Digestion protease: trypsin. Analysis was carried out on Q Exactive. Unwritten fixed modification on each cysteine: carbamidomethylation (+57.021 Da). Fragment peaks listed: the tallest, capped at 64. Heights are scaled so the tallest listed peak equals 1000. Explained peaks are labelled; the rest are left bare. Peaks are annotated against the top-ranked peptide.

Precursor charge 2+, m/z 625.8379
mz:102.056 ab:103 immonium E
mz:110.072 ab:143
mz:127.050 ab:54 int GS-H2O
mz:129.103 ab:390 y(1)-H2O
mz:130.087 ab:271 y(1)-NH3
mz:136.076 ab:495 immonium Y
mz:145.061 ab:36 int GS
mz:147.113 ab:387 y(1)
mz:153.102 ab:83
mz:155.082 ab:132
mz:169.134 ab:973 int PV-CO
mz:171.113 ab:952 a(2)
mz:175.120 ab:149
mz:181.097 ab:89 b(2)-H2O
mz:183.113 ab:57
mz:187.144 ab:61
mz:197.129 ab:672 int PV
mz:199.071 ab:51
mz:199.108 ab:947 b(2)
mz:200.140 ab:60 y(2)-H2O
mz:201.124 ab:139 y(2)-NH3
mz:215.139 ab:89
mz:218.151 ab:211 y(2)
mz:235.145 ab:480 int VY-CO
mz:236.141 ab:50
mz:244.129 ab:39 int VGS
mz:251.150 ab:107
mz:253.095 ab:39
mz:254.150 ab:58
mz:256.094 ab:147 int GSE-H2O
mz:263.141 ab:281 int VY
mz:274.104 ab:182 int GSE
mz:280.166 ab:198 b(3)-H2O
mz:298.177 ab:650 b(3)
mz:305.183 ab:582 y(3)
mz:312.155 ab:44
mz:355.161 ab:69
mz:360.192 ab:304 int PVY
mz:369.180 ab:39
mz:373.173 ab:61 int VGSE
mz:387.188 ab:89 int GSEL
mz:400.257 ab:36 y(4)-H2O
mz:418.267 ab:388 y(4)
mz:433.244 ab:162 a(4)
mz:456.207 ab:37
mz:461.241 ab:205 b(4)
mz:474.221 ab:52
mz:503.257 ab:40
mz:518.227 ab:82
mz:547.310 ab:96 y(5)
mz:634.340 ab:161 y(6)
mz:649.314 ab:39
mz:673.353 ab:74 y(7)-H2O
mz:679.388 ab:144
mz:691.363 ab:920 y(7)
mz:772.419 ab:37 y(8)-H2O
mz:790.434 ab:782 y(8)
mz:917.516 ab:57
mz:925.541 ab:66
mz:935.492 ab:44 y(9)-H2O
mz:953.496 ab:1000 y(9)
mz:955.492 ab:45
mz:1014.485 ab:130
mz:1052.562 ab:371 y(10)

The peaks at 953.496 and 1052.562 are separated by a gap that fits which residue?
Spacing 99.066 -> valine (V), residue mass 99.068.

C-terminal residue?
K, lysine.

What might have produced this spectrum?
* TPVYVGSELSAK	0.99

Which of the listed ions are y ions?
y1, y2, y3, y4, y5, y6, y7, y8, y9 and y10.

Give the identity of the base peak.
m/z 953.496 represents y(9), namely the last 9 residues (YVGSELSAK), charge 1+.